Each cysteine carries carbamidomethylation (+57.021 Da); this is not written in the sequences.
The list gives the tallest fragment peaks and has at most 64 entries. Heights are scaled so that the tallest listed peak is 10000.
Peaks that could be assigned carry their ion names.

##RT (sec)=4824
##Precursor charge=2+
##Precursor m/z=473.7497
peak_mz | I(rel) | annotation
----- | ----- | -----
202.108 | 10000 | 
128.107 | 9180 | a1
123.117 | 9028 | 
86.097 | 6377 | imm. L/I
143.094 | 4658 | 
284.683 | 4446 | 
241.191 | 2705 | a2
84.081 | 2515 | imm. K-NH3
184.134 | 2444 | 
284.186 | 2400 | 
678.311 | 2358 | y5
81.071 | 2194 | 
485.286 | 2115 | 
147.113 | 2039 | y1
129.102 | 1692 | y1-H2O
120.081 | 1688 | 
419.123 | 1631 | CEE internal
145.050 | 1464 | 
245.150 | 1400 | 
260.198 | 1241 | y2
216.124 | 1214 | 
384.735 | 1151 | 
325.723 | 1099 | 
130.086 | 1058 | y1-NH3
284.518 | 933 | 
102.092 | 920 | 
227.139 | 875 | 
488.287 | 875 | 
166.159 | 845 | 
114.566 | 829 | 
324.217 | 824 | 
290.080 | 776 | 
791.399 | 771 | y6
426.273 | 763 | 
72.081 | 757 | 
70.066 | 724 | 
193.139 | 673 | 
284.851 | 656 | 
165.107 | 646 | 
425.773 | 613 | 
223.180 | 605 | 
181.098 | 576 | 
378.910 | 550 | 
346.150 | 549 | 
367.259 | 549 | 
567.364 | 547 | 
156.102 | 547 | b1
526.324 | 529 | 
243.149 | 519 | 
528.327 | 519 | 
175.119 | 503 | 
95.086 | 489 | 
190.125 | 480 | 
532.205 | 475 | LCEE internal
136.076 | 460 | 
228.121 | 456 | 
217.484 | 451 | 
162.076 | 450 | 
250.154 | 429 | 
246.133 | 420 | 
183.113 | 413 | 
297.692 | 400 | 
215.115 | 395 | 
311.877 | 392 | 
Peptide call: [Acetyl]-LLCEELK
Certainty: doubtful
Next best: [Acetyl]-LICEELK [doubtful]
Precursor neutral mass: 945.485 Da

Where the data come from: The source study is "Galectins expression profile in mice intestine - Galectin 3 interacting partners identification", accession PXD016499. Material from Mus musculus was analysed. Sample conditions: strain: C57BL/6; material: jejunum enterocytes. Digestion: trypsin. Method used for fragmentation: HCD.